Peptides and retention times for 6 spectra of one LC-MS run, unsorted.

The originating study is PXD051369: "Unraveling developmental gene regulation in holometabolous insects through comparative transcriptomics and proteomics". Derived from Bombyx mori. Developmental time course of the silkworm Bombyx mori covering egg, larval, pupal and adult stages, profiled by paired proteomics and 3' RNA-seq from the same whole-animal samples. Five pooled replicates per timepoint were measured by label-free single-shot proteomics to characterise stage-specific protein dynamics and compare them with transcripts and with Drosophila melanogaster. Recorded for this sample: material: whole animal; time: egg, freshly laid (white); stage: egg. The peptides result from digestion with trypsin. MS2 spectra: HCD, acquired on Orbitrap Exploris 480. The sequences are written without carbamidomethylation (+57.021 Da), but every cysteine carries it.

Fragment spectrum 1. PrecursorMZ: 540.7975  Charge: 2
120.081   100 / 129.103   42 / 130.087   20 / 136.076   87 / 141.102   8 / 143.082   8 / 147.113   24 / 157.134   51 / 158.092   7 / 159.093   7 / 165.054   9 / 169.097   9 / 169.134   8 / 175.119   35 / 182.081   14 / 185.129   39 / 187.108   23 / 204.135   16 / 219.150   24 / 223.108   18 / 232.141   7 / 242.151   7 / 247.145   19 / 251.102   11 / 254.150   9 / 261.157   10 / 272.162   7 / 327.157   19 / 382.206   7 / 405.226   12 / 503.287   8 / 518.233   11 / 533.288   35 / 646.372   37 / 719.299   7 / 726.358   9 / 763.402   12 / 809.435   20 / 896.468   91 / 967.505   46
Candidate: IASYIQVMR
Probability correct: 99%
Annotated peaks:
m/z 175.119: y(1)
m/z 405.226: y(3)
m/z 533.288: y(4)
m/z 646.372: y(5)
m/z 809.435: y(6)
m/z 896.468: y(7)
m/z 967.505: y(8)
m/z 185.129: b(2)
m/z 272.162: b(3)
m/z 158.092: y(1)-NH3
m/z 254.150: b(3)-H2O
m/z 157.134: a(2)
m/z 223.108: int SY-CO
m/z 242.151: int IQ
m/z 251.102: int SY
m/z 136.076: Y immonium
Recorded at 74.7 min

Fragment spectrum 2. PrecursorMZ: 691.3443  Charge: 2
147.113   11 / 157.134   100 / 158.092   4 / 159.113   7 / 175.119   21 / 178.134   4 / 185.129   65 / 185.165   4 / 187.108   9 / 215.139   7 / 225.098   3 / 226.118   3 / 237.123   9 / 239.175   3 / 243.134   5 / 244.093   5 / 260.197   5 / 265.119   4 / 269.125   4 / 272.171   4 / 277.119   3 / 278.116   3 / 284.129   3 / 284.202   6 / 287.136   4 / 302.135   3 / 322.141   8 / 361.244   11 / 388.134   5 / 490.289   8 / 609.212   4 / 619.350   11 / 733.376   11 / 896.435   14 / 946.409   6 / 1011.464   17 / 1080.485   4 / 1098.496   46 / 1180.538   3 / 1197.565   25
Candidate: AIVSDYNEETLK
Probability correct: 99%
Annotated peaks:
m/z 147.113: y(1)
m/z 260.197: y(2)
m/z 361.244: y(3)
m/z 490.289: y(4)
m/z 733.376: y(6)
m/z 896.435: y(7)
m/z 1011.464: y(8)
m/z 1098.496: y(9)
m/z 1197.565: y(10)
m/z 185.129: b(2)
m/z 1080.485: y(9)-H2O
m/z 1180.538: y(10)-NH3
m/z 157.134: a(2)
m/z 159.113: int VS-CO
m/z 187.108: int VS
m/z 215.139: int TL
m/z 244.093: int NE
m/z 278.116: int YN
m/z 302.135: int VSD
Recorded at 60.0 min

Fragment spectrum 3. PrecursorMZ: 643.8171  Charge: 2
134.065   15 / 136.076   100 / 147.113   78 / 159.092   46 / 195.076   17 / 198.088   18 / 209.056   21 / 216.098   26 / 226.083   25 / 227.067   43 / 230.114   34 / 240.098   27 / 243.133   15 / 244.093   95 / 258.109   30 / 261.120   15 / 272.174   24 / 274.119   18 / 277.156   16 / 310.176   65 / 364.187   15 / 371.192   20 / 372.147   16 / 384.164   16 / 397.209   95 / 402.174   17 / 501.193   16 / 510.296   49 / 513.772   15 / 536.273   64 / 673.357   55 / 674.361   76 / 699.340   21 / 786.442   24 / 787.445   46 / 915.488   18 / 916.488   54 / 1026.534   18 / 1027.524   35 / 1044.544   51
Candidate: DQQEIYISYK
Probability correct: 99%
Annotated peaks:
m/z 147.113: y(1)
m/z 310.176: y(2)
m/z 397.209: y(3)
m/z 510.296: y(4)
m/z 673.357: y(5)
m/z 786.442: y(6)
m/z 915.488: y(7)
m/z 244.093: b(2)
m/z 501.193: b(4)
m/z 226.083: b(2)-H2O
m/z 227.067: b(2)-NH3
m/z 216.098: a(2)
m/z 230.114: int QE-CO
m/z 240.098: int QE-H2O
m/z 243.133: int EI
m/z 258.109: int QE
m/z 277.156: int IY
m/z 364.187: int YIS
m/z 371.192: int QEI
m/z 136.076: Y immonium
Recorded at 62.6 min

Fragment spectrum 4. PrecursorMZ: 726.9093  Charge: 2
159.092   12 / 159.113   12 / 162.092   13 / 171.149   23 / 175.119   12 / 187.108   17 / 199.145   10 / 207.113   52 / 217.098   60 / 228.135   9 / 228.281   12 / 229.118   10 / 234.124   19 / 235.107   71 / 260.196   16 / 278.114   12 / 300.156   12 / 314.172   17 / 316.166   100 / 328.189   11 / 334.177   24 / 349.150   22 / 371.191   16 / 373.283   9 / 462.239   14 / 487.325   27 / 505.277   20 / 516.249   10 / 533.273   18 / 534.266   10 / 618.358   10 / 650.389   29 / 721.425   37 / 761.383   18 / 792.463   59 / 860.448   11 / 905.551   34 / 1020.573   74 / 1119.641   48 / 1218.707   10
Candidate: FSVVDLAAYNLIK
Probability correct: 99%
Annotated peaks:
m/z 260.196: y(2)
m/z 373.283: y(3)
m/z 487.325: y(4)
m/z 650.389: y(5)
m/z 721.425: y(6)
m/z 792.463: y(7)
m/z 905.551: y(8)
m/z 1020.573: y(9)
m/z 1119.641: y(10)
m/z 1218.707: y(11)
m/z 235.107: b(2)
m/z 334.177: b(3)
m/z 217.098: b(2)-H2O
m/z 316.166: b(3)-H2O
m/z 207.113: a(2)
m/z 159.113: int SV-CO
m/z 171.149: int VV-CO
m/z 187.108: int SV
m/z 199.145: int VV
m/z 228.135: int NL
m/z 229.118: int DL
m/z 278.114: int YN
m/z 300.156: int DLA
m/z 314.172: int VVD
m/z 328.189: int VDL
m/z 349.150: int AYN
m/z 371.191: int DLAA
m/z 462.239: int AYNL
Recorded at 113.0 min

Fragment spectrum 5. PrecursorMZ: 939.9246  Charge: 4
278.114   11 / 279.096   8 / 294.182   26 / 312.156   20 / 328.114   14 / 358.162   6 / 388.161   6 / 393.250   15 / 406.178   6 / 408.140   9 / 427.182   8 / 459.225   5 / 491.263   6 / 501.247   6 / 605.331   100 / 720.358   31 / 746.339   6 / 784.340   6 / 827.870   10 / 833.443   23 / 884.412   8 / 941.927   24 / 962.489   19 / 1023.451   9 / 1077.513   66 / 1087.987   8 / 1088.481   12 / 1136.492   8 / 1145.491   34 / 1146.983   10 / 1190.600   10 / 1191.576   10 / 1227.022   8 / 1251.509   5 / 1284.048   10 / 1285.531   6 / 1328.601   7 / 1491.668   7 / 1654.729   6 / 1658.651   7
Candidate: GFNSLLGSHYDHYYLDYEDYNIDEIDPDVFK
Probability correct: 99%
Annotated peaks:
m/z 294.182: y(2)
m/z 393.250: y(3)
m/z 605.331: y(5)
m/z 720.358: y(6)
m/z 833.443: y(7)
m/z 962.489: y(8)
m/z 1077.513: y(9)
m/z 1190.600: y(10)
m/z 406.178: b(4)
m/z 1328.601: b(12)
m/z 1491.668: b(13)
m/z 746.339: b(13)^2+
m/z 1654.729: b(14)
m/z 827.870: b(14)^2+
m/z 884.412: b(15)^2+
m/z 941.927: b(16)^2+
m/z 1023.451: b(17)^2+
m/z 1087.987: b(18)^2+
m/z 1145.491: b(19)^2+
m/z 1227.022: b(20)^2+
m/z 1284.048: b(21)^2+
m/z 388.161: b(4)-H2O
m/z 501.247: b(5)-H2O
m/z 1136.492: b(19)-H2O^2+
m/z 278.114: int YN
m/z 279.096: int YD
m/z 312.156: int PDV
m/z 328.114: int DPD
m/z 358.162: int IDE
m/z 408.140: int DYE
m/z 427.182: int DPDV
m/z 459.225: int PDVF
m/z 1088.481: b(18)^2+ isotope
Recorded at 109.2 min

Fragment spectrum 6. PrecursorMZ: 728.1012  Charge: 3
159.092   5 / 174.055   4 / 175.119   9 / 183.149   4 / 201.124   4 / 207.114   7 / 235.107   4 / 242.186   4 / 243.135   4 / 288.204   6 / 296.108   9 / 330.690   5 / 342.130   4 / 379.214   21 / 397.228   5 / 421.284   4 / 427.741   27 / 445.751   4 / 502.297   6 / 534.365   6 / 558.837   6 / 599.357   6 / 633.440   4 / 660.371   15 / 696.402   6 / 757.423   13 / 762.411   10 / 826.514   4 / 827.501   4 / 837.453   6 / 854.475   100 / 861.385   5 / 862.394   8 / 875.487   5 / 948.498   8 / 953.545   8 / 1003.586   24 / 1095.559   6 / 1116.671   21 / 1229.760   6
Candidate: IKPEDIPPLLLVPPPSLSTR
Probability correct: 99%
Annotated peaks:
m/z 175.119: y(1)
m/z 660.371: y(6)
m/z 330.690: y(6)^2+
m/z 757.423: y(7)
m/z 379.214: y(7)^2+
m/z 854.475: y(8)
m/z 427.741: y(8)^2+
m/z 953.545: y(9)
m/z 242.186: b(2)
m/z 696.402: b(6)
m/z 397.228: b(7)^2+
m/z 445.751: b(8)^2+
m/z 1003.586: b(9)
m/z 502.297: b(9)^2+
m/z 1116.671: b(10)
m/z 558.837: b(10)^2+
m/z 1229.760: b(11)
m/z 837.453: y(8)-NH3
m/z 201.124: int SL
m/z 342.130: int PED
m/z 421.284: int IPPL
m/z 534.365: int PPLLL
m/z 633.440: int PPLLLV
Recorded at 111.4 min